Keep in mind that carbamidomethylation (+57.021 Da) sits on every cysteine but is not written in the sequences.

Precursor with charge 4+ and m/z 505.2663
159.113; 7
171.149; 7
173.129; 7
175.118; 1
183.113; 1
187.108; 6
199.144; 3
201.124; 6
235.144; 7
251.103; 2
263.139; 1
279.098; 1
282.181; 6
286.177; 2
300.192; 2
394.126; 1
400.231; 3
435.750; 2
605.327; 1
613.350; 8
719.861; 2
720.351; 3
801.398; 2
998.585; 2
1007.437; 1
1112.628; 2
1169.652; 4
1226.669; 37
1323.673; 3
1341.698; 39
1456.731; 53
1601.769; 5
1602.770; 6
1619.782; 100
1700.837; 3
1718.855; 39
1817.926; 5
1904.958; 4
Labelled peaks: 159.113 = int. SV-CO, 171.149 = int. VV-CO, 173.129 = a2+, 175.118 = y1+, 183.113 = b2-H2O+, 187.108 = int. SV, 199.144 = int. VV, 201.124 = b2+, 235.144 = int. VY-CO, 251.103 = int. YD-CO, 263.139 = int. VY, 279.098 = int. YD, 282.181 = b3-H2O+, 286.177 = int. SVV, 300.192 = b3+, 394.126 = int. YDD, 400.231 = y4+, 435.750 = y8++, 605.327 = y12-NH3++, 613.350 = y6+, 719.861 = y14-H2O++, 720.351 = y14-NH3++, 801.398 = b15-NH3++, 998.585 = y9+, 1112.628 = y10+, 1169.652 = y11+, 1226.669 = y12+, 1341.698 = y13+, 1456.731 = y14+, 1602.770 = y15-NH3+, 1619.782 = y15+, 1700.837 = y16-H2O+, 1718.855 = y16+, 1817.926 = y17+, 1904.958 = y18+
Top hit: LSVVYDDGGNKKEGRPAGR, 99%
Chemical formula: C85H140N28O29; Theoretical neutral mass: 2017.0341 Da; Error: +1.0 ppm; Matched intensity: 98%; Backbone bonds with an ion: 14 of 18; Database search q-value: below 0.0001; Protein: Chalcone isomerase domain-containing protein (SMACR_03921, A0A8S8ZZH1); Organism: Sordaria macrospora; Order taken from the database: K12-E13, G14-R15, P16-G18

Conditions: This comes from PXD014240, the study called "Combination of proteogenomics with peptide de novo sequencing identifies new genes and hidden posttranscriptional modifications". The specimen is from Sordaria macrospora. Conditions of this sample: strain: R19027 (wild type); genotype: wild type; genome: PRJNA391581; material: mycelium; time: 7 days; medium: BMM liquid medium; method: trypsin digestion, pH 8. Cleaved with trypsin.